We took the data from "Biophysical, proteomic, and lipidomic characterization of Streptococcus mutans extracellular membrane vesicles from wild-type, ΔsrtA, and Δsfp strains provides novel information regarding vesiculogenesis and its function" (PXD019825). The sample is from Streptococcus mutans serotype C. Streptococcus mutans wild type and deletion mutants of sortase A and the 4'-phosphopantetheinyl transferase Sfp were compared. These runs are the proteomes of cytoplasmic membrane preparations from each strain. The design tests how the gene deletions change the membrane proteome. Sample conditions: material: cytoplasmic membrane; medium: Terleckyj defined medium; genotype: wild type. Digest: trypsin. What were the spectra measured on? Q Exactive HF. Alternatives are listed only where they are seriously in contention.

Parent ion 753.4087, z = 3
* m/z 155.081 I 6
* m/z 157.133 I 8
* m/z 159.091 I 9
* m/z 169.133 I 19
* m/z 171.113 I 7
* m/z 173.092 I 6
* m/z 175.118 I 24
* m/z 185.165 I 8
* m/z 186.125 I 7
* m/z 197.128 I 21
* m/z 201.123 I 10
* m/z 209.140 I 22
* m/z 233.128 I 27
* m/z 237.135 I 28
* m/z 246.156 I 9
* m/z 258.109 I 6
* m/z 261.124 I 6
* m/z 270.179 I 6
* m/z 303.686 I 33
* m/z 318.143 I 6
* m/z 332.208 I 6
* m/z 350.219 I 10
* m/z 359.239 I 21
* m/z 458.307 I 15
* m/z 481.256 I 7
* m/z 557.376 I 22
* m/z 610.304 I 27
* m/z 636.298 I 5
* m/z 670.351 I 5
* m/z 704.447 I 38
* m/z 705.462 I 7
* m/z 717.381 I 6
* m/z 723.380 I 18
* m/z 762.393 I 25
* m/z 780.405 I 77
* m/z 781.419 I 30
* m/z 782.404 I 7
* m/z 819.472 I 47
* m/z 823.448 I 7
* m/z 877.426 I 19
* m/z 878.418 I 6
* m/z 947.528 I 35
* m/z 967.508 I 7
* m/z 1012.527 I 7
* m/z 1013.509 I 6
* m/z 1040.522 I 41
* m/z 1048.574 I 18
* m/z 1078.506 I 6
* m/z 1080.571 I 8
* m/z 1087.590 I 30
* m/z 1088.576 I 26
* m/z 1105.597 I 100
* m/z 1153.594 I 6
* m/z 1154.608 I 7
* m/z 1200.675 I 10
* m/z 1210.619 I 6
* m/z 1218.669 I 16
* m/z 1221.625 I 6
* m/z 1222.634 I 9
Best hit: HVLMELGPYLGTQDFVVIAR 99%
Mods: none
Elemental formula: C104H164N26O28S
Calculated mass: 2257.1929 Da
Error: +5.0 ppm
Intensity explained: 74%
Protein match: Ribonuclease P protein component (rnpA, Q8DVX4)
Position in protein: 65-84
Matched peaks: internal GP = 155.081, internal LG = 171.113, y1 = 175.118, a2 = 209.140, internal PY-CO = 233.128, b2 = 237.135, y2 = 246.156, internal PY = 261.124, internal GPY = 318.143, b3-H2O = 332.208, b3 = 350.219, y3 = 359.239, y4 = 458.307, b4 = 481.256, y5 = 557.376, b5 = 610.304, y6 = 704.447, b6 = 723.380, b7-H2O = 762.393, b7 = 780.405, y7 = 819.472, y8 = 947.528, a9 = 1012.527, b9 = 1040.522, y9 = 1048.574, y10-H2O = 1087.590, y10-NH3 = 1088.576, y10 = 1105.597, b10 = 1153.594, b10 M+1 = 1154.608, y11-H2O = 1200.675, b11 = 1210.619, y11 = 1218.669